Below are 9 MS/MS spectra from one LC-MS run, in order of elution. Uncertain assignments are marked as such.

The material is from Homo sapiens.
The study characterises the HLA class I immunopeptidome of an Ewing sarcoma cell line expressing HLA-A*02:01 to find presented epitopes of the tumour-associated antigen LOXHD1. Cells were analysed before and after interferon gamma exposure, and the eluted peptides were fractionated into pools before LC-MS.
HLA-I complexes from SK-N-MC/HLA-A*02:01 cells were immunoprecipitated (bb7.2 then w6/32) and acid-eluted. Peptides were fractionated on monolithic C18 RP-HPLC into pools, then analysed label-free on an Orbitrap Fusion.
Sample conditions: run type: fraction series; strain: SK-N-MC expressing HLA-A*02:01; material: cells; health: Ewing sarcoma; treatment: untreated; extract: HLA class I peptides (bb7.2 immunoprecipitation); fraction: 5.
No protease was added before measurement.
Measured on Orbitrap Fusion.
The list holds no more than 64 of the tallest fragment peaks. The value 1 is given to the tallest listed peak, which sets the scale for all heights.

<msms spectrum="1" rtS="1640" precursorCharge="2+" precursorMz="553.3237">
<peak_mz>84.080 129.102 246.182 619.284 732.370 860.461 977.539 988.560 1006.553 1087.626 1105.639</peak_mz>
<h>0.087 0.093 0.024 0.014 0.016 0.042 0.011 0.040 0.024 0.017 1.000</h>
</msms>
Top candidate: VM(+15.99)RESLKKV [90%]
Modified residues: oxidation on M2
Intensity explained: 89%
Bonds covered: 4 of 8
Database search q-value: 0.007
Protein match: Myotubularin (MTM1, Q13496)
Location: 316-324
Organism: Homo sapiens
Neutral mass: 1104.633 Da
Fragment ions: 1105.639 (p), 84.080 (immonium K-NH3), 860.461 (b7), 988.560 (b8), 246.182 (y2), 732.370 (b6), 619.284 (b5)

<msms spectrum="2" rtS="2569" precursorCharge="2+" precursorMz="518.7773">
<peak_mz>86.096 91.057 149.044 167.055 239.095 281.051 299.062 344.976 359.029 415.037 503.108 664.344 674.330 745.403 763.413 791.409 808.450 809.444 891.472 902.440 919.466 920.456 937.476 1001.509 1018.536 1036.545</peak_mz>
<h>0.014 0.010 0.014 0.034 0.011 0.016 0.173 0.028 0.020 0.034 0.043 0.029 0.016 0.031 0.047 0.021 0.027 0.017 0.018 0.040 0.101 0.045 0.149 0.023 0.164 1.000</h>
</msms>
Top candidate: no confident match
Neutral mass: 1035.540 Da

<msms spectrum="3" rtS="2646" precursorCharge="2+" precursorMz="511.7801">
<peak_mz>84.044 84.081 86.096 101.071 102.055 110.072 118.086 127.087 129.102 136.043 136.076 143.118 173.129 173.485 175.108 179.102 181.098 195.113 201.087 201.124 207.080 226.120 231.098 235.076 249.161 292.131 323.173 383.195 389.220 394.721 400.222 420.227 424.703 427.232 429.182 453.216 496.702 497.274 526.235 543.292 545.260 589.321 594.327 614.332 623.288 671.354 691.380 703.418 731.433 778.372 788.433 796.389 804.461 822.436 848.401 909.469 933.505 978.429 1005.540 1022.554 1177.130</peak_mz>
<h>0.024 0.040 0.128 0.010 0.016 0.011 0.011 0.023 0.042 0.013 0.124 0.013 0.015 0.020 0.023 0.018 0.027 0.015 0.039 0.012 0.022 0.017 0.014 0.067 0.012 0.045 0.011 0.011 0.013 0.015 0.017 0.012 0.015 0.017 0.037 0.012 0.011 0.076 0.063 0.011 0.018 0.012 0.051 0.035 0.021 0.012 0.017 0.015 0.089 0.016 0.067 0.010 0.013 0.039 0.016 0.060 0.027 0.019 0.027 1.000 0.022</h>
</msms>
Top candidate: YQKLGLTEA [99%]
Modified residues: none
Intensity explained: 58%
Bonds covered: 5 of 8
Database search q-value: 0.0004
Protein match: Phostensin (PPP1R18, Q6NYC8)
Location: 230-238
Organism: Homo sapiens
Neutral mass: 1021.546 Da
Fragment ions: 1022.554 (p), 86.096 (immonium L/I), 136.076 (immonium Y), 731.433 (y7), 292.131 (b2), 84.081 (immonium K-NH3), 201.087 (y2-H2O), 933.505 (b8), 84.044 (immonium E-H2O), 102.055 (immonium E), 703.418 (b6), 804.461 (b7), 420.227 (b3), 101.071 (immonium Q)

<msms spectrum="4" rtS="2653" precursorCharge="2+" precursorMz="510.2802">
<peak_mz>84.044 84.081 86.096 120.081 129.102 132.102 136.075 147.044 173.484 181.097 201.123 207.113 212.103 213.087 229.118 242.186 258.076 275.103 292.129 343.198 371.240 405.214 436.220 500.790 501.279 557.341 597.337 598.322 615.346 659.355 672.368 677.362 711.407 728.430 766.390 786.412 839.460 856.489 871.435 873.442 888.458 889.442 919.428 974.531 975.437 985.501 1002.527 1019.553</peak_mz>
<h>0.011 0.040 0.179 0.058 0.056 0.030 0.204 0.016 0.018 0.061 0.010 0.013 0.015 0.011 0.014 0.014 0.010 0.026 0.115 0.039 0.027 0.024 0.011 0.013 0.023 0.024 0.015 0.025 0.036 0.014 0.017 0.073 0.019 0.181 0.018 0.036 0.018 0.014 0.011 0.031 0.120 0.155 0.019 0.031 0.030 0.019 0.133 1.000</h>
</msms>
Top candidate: YQIKGSPNL [99%]
Modified residues: none
Intensity explained: 73%
Bonds covered: 5 of 8
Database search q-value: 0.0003
Protein match: Tyrosine-protein phosphatase non-receptor type 13 (PTPN13, Q12923)
Location: 2027-2035
Organism: Homo sapiens
Neutral mass: 1018.546 Da
Fragment ions: 1019.553 (p), 136.075 (immonium Y), 728.430 (y7), 86.096 (immonium L/I), 888.458 (b8), 292.129 (b2), 677.362 (b6), 84.081 (immonium K-NH3), 343.198 (y3), 615.346 (y6), 132.102 (y1), 275.103 (b2-NH3), 598.322 (y6-NH3), 405.214 (b3), 501.279 (p-H2O^2), 711.407 (y7-NH3), 839.460 (y8-NH3), 597.337 (y6-H2O), 856.489 (y8), 229.118 (y2-NH3), 659.355 (b6-H2O), 436.220 (b8-NH3^2), 871.435 (b8-NH3), 84.044 (immonium Q-NH3)
Probable second peptide in the scan: FSNDSVPRV/2 at m/z 510.76, with 371.240 (y3), 557.341 (y5), 672.368 (y6), 786.412 (y7), 873.442 (y8)

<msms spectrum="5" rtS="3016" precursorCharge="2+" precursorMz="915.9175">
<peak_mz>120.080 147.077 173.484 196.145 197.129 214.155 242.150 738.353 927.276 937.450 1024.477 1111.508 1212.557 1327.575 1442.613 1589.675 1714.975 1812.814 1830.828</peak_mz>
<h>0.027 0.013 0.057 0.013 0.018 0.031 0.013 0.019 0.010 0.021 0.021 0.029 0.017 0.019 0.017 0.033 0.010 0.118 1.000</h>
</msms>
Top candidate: QLFDDTSSAQSRGYGAQ [99%]
Modified residues: none
Intensity explained: 85%
Bonds covered: 9 of 16
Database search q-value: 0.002
Protein match: Protein YIF1B (YIF1B, Q5BJH7)
Location: 37-53
Organism: Homo sapiens
Neutral mass: 1829.820 Da
Fragment ions: 1830.828 (p), 1589.675 (y15), 214.155 (a2), 1111.508 (y11), 120.080 (immonium F), 937.450 (y9), 1024.477 (y10), 738.353 (y7), 1327.575 (y13), 1442.613 (y14), 1212.557 (y12), 147.077 (y1), 242.150 (b2)

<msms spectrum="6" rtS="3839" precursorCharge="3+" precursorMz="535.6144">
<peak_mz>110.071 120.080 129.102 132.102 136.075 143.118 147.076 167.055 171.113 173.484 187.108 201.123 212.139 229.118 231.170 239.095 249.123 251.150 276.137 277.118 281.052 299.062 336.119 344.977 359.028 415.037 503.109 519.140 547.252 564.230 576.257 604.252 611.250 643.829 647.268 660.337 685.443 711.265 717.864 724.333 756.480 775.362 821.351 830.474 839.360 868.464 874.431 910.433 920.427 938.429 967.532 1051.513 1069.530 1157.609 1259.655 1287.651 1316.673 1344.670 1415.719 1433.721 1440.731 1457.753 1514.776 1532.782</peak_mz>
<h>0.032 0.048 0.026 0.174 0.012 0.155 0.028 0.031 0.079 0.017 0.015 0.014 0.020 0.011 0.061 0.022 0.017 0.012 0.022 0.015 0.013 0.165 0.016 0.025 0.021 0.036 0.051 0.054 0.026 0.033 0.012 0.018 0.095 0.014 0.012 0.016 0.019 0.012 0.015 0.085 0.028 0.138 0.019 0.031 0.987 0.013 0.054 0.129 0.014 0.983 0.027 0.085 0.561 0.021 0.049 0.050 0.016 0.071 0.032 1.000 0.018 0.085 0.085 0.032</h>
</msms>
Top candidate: no reliable match
Neutral mass: 1603.821 Da

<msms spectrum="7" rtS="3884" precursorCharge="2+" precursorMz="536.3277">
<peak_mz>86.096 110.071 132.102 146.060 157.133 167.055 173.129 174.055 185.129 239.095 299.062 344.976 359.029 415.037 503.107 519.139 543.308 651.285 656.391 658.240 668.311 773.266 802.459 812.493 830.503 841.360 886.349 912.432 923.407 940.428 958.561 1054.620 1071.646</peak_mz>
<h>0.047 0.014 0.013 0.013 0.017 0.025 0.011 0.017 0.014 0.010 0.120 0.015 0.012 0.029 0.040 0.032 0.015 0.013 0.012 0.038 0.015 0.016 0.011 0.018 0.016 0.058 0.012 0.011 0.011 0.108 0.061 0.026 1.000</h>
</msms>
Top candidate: RLAAMLRQL [90%]
Modified residues: none
Intensity explained: 60%
Bonds covered: 5 of 8
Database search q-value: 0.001
Protein match: 26S proteasome non-ATPase regulatory subunit 2 (PSMD2, Q13200)
Location: 740-748
Organism: Homo sapiens
Neutral mass: 1070.641 Da
Fragment ions: 1071.646 (p), 86.096 (immonium L/I), 812.493 (b7), 543.308 (b5), 132.102 (y1), 656.391 (b6), 802.459 (y7)

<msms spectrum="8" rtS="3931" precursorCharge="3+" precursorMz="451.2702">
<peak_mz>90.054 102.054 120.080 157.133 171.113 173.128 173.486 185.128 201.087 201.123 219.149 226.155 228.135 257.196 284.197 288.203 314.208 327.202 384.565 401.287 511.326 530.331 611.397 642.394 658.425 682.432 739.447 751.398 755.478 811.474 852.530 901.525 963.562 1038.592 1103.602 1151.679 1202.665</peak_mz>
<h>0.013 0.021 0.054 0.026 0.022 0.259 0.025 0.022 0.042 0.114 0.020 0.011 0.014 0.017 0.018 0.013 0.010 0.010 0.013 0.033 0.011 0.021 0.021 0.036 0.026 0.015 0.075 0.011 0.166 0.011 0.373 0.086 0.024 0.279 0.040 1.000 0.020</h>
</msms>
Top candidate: SLLGEPPKEIRL [99%]
Modified residues: none
Intensity explained: 81%
Bonds covered: 8 of 11
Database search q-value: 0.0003
Protein match: Ribonucleoprotein PTB-binding 2 (RAVER2, Q9HCJ3)
Location: 568-579
Organism: Homo sapiens
Neutral mass: 1350.789 Da
Fragment ions: 1151.679 (y10), 852.530 (y7), 1038.592 (y9), 173.128 (a2), 755.478 (y6), 201.123 (b2), 401.287 (y3), 658.425 (y5), 963.562 (y8-H2O), 171.113 (internal LG), 530.331 (y4), 102.054 (immonium E), 284.197 (internal LLG), 384.565 (y10^3), 288.203 (y2), 226.155 (internal PK), 314.208 (b3)

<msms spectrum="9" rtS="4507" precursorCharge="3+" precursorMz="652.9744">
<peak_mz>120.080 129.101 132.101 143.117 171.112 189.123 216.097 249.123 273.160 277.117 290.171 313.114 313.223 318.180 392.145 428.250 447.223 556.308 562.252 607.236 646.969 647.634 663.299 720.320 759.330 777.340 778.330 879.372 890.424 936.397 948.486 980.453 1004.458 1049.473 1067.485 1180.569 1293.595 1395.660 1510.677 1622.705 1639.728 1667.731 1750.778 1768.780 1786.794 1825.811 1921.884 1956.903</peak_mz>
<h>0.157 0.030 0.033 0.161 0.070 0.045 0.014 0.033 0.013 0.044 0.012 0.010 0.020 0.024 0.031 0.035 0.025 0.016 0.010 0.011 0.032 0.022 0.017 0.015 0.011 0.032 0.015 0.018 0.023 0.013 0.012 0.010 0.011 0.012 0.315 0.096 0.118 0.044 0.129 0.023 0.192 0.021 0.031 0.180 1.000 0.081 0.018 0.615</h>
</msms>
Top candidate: VAFEDVAINFTCEEWAL [90%]
Modified residues: none
Intensity explained: 74%
Bonds covered: 5 of 16
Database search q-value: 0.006
Protein match: Zinc finger protein 441 (ZNF441, Q8N8Z8)
Location: 4-20
Organism: Homo sapiens
Neutral mass: 1955.901 Da
Fragment ions: 1786.794 (y15), 1956.903 (p), 1639.728 (y14), 1768.780 (y15-H2O), 143.117 (a2), 120.080 (immonium F), 1510.677 (y13), 1825.811 (b16), 171.112 (b2), 1395.660 (y12), 277.117 (internal FE), 249.123 (internal FT), 132.101 (y1), 646.969 (p-H2O^3), 392.145 (internal FED), 447.223 (b4), 318.180 (b3), 1622.705 (y14-NH3), 562.252 (b5)